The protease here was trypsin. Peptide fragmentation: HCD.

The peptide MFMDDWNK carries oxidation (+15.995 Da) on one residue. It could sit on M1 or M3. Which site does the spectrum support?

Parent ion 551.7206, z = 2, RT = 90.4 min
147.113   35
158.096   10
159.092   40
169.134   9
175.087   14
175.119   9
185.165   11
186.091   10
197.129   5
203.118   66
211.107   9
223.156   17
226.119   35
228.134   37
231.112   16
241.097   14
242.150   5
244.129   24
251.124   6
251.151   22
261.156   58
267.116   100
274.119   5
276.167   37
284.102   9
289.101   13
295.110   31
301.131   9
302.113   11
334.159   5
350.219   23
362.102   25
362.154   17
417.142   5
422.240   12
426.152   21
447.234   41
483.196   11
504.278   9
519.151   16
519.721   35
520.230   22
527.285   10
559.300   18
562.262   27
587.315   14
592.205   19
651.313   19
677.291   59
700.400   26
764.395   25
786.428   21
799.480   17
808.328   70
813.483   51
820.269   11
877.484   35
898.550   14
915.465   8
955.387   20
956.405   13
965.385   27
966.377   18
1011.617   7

The site is M1, that is, M[Oxidation]FMDDWNK. Take b2 at 295.110 and y6 at 808.328: this evidence fits M1 and not M3.

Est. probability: 0.99
Marked peaks: {"147.113": "y1", "159.092": "W immonium", "231.112": "b2-CH4SO", "244.129": "y2-NH3", "261.156": "y2", "267.116": "a2", "295.110": "b2", "362.102": "internal-MDD", "362.154": "b3-CH4SO", "417.142": "internal-DDW", "426.152": "b3", "447.234": "y3", "519.721": "prec-CH4SO++", "562.262": "y4", "592.205": "b5-CH4SO", "677.291": "y5", "808.328": "y6"}
Probably co-isolated: VIHLAGFEGGLHAGFK, 3+, precursor 551.64. Ions: b3 350.219, y4 422.240, y5 559.300, y8 786.428, y9 915.465